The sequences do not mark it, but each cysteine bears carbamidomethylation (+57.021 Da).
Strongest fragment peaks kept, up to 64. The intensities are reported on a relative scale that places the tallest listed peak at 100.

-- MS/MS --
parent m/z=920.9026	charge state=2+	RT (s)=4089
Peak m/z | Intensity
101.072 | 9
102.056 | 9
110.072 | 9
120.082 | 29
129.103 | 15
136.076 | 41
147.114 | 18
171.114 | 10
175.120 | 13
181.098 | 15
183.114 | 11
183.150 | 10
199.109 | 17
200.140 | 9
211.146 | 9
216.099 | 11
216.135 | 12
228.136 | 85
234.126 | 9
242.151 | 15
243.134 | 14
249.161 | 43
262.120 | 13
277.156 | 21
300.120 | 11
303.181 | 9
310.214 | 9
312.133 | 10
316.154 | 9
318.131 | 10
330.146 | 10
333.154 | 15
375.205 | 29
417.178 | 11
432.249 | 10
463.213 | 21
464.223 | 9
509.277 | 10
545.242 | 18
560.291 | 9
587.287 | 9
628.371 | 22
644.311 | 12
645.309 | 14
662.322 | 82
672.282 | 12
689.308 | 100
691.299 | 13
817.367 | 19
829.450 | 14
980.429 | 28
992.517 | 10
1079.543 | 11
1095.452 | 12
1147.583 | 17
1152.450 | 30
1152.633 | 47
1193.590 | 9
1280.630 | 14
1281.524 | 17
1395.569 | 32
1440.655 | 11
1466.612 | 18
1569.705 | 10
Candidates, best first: {"INFANEGDYQPECGAR": 0.99}
Modifications: only the fixed ones
Calculated monoisotopic mass: 1839.7846 Da
Share of listed intensity explained: 41%
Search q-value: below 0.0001
Observed mass: 1839.791 Da
Annotation: imm. Q = 101.07; imm. E = 102.06; imm. F = 120.08; imm. Y = 136.08; y1 = 175.12; a2 = 200.14; b2 = 228.14; y3 = 303.18; b3 = 375.21; y4 = 463.21; b5 = 560.29; y6-NH3 = 672.28; y6 = 689.31; y7 = 817.37; y8 = 980.43; y9 = 1095.45; y11 = 1281.52; y12 = 1395.57; y13 = 1466.61

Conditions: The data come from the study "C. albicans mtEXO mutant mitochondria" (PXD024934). Sampled organism(s): Candida albicans. The sample: material: isolated mitochondria; extract: FASP trypsin digest. The proteins were cleaved with trypsin. Fragmentation was carried out by HCD, with LTQ Orbitrap Elite as the instrument.